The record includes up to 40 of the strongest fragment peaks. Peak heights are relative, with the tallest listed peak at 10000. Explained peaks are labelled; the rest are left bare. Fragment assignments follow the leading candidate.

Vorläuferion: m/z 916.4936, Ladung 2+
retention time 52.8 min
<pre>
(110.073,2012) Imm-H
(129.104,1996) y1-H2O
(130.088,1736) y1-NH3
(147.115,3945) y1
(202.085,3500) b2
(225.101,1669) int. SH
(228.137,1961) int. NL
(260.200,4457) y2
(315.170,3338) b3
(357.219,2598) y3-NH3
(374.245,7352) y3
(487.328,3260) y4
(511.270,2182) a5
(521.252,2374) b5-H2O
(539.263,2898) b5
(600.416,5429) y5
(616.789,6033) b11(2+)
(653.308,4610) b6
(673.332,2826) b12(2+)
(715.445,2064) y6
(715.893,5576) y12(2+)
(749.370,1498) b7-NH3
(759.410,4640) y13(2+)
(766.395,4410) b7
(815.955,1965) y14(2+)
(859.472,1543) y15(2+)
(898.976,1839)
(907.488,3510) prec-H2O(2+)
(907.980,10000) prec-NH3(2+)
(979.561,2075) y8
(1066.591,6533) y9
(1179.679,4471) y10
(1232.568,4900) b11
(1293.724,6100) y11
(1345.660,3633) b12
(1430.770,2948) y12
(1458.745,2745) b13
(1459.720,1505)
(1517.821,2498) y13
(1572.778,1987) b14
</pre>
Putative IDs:
1) NSLSHNLSTYDLLNIK (confident)
Elemental formula: C80H130N22O27
Precursor error: +13.7 ppm
Explained intensity: 98%
Bond coverage: 14 of 15
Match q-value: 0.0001
From protein: Aldehyde-alcohol dehydrogenase (adhE, A0AB35G039)
Position in protein: 451-466
Species: Leuconostoc gelidum
Precursor neutral mass: 1830.973 Da
Order taken from the database: T9-Y10

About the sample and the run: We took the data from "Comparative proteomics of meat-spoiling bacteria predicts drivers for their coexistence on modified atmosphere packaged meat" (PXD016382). The sample: material: bacterial cells; medium: meat simulation medium; time: exponential growth phase. Proteins were digested with trypsin. Acquisition: HCD on Q Exactive HF-X.